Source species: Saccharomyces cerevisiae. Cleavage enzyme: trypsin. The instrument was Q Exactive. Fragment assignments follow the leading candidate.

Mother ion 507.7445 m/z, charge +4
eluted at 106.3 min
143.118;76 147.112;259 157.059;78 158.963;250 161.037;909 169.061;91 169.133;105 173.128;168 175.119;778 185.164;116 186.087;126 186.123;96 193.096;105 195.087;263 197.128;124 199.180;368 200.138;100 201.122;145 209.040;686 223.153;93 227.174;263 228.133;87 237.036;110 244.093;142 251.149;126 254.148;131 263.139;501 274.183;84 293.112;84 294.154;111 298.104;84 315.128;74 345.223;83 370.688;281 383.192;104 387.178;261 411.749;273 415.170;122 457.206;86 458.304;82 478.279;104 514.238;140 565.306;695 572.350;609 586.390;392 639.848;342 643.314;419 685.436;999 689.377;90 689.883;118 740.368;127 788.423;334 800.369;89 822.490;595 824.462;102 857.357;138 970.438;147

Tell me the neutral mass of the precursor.
(m/z − 1.00728) × 4 = 2026.949 Da.

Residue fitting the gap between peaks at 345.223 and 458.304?
Measured gap 113.081 versus residue mass 113.084: a match to leucine or isoleucine (L/I).

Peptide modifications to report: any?
Yes. Modification list: methylthio (MMTS) blocking on C2.

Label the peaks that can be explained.
175.119 → y1
209.040 → a2
237.036 → b2
274.183 → y2
294.154 → internal GHV
345.223 → y3
411.749 → y7++
415.170 → internal GYGH
458.304 → y4
478.279 → internal NIHL
572.350 → y5
639.848 → y12++
685.436 → y6
689.377 → y13++
689.883 → y13++ 13C
822.490 → y7

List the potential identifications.
#1 SC(mmts)GYGHVGDGNIHLNIAVR (almost certain, 99%)